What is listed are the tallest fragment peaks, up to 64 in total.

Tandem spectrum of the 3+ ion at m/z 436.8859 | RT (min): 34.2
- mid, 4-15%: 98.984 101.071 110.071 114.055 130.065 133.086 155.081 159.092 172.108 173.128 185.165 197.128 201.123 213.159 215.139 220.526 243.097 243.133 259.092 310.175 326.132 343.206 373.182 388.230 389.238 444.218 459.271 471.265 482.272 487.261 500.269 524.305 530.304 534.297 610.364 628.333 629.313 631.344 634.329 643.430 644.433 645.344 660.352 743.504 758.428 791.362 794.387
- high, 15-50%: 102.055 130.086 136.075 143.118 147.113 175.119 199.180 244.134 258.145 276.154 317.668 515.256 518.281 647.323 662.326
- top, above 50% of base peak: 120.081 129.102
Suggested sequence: SERAAFEELEK
Est. probability: 99%
Mods: none
Chemical formula: C56H89N15O21
Theoretical neutral mass: 1307.6357 Da
Precursor error: +0.1 ppm
Intensity explained: 52%
Protein: Golgin subfamily A member 4 (GOLGA4, Q13439)
Protein positions: 408-418
Protein's organism: Homo sapiens
Fragment ions:
120.081	imm(F)
129.102	y1-H2O
102.055	imm(E)
147.113	y1
515.256	b5
130.086	y1-NH3
518.281	y4
276.154	y2
662.326	b6
647.323	y5
258.145	y2-H2O
389.238	y3
487.261	a5
629.313	y5-H2O
500.269	y4-H2O
444.218	b4
373.182	b3
634.329	a6
794.387	y6
791.362	b7

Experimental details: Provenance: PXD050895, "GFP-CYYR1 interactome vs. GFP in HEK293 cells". Taxonomy: Homo sapiens. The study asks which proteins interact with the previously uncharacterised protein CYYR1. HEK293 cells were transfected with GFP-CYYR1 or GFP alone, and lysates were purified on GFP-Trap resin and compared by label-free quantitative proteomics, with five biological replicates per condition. Recorded for this sample: strain: HEK293; material: cell lysate; extract: GFP-Trap affinity pull-down. Proteins were subjected to digestion with trypsin. Which instrument and fragmentation? Q Exactive HF-X and HCD.